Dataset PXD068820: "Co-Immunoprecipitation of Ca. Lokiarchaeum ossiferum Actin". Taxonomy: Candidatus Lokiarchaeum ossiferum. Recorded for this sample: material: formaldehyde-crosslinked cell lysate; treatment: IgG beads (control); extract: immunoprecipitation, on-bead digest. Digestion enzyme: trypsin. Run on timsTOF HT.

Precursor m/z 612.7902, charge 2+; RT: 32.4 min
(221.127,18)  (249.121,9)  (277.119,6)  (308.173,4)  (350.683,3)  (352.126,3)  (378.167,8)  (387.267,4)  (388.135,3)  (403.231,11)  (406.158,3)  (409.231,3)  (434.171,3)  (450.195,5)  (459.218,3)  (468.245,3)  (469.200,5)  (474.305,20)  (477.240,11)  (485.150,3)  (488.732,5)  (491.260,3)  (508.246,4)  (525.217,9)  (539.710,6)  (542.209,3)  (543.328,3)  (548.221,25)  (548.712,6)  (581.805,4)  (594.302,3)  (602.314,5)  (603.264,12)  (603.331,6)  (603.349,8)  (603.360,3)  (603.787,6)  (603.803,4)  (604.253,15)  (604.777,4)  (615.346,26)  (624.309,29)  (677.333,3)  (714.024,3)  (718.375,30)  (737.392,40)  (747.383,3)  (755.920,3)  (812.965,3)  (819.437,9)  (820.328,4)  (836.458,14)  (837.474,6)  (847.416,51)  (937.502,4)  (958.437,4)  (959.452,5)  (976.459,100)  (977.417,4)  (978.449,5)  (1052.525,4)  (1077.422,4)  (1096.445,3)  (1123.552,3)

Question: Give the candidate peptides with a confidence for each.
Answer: TFEEDESVIR
Chance of being right: 0.99
Alternatives: none

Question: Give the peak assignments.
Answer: a2 at 221.127, b2 at 249.121, internal FE at 277.119, y6-H2O++ at 350.683, b3 at 378.167, y3 at 387.267, internal FEE at 406.158, y4 at 474.305, y8++ at 488.732, y5 at 603.349, precursor-H2O++ at 603.787, y6 at 718.375, y7 at 847.416, y8-H2O at 958.437, y8 at 976.459